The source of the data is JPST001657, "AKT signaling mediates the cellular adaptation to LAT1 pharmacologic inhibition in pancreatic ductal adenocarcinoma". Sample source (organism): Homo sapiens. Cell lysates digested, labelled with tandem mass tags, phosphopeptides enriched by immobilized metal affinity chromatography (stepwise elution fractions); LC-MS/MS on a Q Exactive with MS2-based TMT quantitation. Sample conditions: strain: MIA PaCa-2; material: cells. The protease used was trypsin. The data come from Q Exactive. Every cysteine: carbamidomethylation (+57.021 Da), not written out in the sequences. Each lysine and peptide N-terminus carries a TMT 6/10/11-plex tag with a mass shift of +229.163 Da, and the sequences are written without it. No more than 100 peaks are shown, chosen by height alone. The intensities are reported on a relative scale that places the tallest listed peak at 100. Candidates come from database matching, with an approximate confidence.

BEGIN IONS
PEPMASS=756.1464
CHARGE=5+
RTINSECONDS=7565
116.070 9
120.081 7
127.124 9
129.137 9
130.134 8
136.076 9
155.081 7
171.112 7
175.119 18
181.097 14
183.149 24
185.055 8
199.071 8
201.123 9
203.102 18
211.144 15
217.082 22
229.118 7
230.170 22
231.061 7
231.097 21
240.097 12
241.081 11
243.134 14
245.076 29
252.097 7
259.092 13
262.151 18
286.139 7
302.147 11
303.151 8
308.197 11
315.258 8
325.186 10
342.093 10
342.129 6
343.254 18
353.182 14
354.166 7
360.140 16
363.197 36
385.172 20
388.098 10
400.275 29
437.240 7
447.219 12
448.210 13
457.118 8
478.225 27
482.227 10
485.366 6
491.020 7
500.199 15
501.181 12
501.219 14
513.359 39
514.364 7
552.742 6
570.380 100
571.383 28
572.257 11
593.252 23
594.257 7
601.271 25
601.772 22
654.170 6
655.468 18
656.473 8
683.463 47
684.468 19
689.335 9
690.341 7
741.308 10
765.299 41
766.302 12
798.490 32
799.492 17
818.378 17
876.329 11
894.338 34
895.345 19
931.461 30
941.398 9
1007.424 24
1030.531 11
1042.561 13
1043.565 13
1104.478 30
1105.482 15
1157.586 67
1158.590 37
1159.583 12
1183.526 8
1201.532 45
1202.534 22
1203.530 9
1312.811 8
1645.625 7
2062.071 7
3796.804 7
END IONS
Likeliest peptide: LGLGIDEDDPTADDTSAAVTEEMPPLEGDDDTSR (confidence 0.99)
Elemental formula: C152[13C]4H247N38[15N]O67S
Error: +0.3 ppm
Share of listed intensity explained: 78%
Bonds covered: 18 of 33
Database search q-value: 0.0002
Species: Homo sapiens
Neutral mass: 3775.696 Da
Residues whose order the peaks leave open: E7-D8, P10-M23, G28-D29
Matched peaks:
y1	175.119
y2	262.151
y3	363.197
y4	478.225
y5	593.252
y7	765.299
y8	894.338
y9	1007.424
y10	1104.478
y10^2	552.742
y11	1201.532
y11^2	601.271
b1	343.254
b2	400.275
b3	513.359
b4	570.380
b5	683.463
b6	798.490
b8	1042.561
b9	1157.586
y8-18	876.329
y11-18	1183.526
a1	315.258
a3	485.366
a5	655.468
int(GL)	171.112
int(PL-28)	183.149
int(DT-18)	199.071
int(VT)	201.123
int(TE-28)	203.102
int(PL)	211.144
int(DT)	217.082
int(ID)	229.118
int(DD)	231.061
int(TE)	231.097
int(EE-18)	241.081
int(LE)	243.134
int(DE)	245.076
int(EE)	259.092
int(GID)	286.139
int(PPL)	308.197
int(TEE-18)	342.129
int(TEE)	360.140
int(DPTA)	385.172
int(PPLE)	437.240
int(PTADD)	500.199
intact tag	230.170
reporter ion	127.124
reporter ion	129.137
reporter ion	130.134
b3 M+1	514.364
b4 M+1	571.383
y5 M+1	594.257
y11^2 M+1	601.772
a5 M+1	656.473
b5 M+1	684.468
y7 M+1	766.302
b6 M+1	799.492
y8 M+1	895.345
b8 M+1	1043.565
y10 M+1	1105.482
b9 M+1	1158.590
y11 M+1	1202.534
y11 M+2	1203.530